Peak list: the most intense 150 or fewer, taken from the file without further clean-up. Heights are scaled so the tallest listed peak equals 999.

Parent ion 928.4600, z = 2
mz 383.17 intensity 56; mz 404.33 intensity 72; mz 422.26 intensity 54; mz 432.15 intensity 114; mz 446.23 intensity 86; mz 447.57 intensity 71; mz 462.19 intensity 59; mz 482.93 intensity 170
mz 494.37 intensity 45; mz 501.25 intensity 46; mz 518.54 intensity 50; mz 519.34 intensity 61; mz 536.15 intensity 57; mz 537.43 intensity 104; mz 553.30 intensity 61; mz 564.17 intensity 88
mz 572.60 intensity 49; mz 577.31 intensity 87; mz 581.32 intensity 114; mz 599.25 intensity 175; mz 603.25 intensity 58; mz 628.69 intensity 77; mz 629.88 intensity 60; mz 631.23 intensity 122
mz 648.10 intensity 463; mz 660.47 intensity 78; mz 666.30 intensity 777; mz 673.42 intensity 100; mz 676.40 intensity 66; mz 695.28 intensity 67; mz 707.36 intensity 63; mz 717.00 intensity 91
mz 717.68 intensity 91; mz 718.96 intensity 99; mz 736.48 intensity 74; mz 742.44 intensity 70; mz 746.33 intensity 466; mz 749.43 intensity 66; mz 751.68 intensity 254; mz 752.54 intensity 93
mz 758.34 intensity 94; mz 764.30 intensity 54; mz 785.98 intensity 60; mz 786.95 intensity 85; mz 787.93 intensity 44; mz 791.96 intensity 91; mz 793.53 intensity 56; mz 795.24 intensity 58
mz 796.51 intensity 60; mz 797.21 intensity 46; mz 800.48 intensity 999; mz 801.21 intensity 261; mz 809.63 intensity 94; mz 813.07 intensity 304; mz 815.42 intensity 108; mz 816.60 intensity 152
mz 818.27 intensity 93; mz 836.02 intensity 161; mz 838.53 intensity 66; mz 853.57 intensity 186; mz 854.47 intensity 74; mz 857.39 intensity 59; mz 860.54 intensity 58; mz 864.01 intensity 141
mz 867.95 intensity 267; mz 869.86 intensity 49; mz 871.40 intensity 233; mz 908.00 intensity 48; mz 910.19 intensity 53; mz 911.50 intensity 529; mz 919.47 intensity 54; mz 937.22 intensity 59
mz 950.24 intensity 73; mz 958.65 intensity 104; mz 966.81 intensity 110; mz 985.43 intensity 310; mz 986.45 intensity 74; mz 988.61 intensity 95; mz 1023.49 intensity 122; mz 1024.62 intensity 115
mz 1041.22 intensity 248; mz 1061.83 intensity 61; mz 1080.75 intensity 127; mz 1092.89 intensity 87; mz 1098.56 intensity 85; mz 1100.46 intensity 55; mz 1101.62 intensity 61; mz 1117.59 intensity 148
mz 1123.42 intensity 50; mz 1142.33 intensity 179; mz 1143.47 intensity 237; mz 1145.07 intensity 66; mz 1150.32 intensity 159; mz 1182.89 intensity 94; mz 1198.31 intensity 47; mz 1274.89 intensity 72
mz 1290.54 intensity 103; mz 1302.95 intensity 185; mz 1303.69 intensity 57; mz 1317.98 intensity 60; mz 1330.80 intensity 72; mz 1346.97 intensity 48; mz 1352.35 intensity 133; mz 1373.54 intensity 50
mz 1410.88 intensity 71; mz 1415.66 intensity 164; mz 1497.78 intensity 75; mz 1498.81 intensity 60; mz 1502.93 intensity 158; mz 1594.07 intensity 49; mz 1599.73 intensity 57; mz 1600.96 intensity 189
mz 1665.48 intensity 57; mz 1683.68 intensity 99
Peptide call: NAAPSIGLFGLGT(+79.97)MSIAR (highly likely); else NAAPSIGLFGLGTMS(+79.97)IAR (less likely)
Localization is not certain.
Elemental formula: C78H131N22O26PS | Calculated monoisotopic mass: 1854.9063 Da | Mass error: -0.5 ppm | Bond coverage: 10 of 17 | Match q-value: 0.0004 | Precursor neutral mass: 1854.905 Da
Marked peaks (best match): {"446.23": "y4", "536.15": "b6-18", "537.43": "b6-17", "577.31": "y5", "660.47": "y6-98", "707.36": "b8-17", "751.68": "y15-98^2+ or y14^2+", "758.34": "y6", "786.95": "y16-98^2+", "797.21": "y7-18", "800.48": "y15^2+", "815.42": "y7", "836.02": "y16^2+", "853.57": "b9-18", "871.40": "b9", "911.50": "b10-17 or y8-17", "919.47": "prec-18^2+", "985.43": "y9", "986.45": "y9 isotope", "1023.49": "b11-18", "1098.56": "b12", "1415.66": "y13", "1497.78": "b15", "1498.81": "b15 isotope", "1502.93": "y14", "1599.73": "y15"}

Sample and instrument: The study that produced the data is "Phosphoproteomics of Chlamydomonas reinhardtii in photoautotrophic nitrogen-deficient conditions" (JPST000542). The study asks which phosphorylation events depend on the kinase TAR1 in Chlamydomonas reinhardtii under photoautotrophic nitrogen-deficient conditions with air containing 5% CO2. Wild type, the tar1-1 mutant and a third line (C1, probably a complemented line) were sampled at 0, 0.5 and 6 h, with four replicates each, for phosphoproteomics. Phosphopeptide-enriched digests of Chlamydomonas cells analysed by LC-MS/MS on an LTQ Orbitrap. Recorded for this sample: organism: Chlamydomonas reinhardtii; material: cells; genotype: tar1-1 mutant; medium: photoautotrophic, nitrogen-deficient, air with 5% CO2. Protease for the digest: trypsin. Measurements were performed with LTQ Orbitrap as the instrument. The fragment scans are low resolution (about ±0.5 m/z).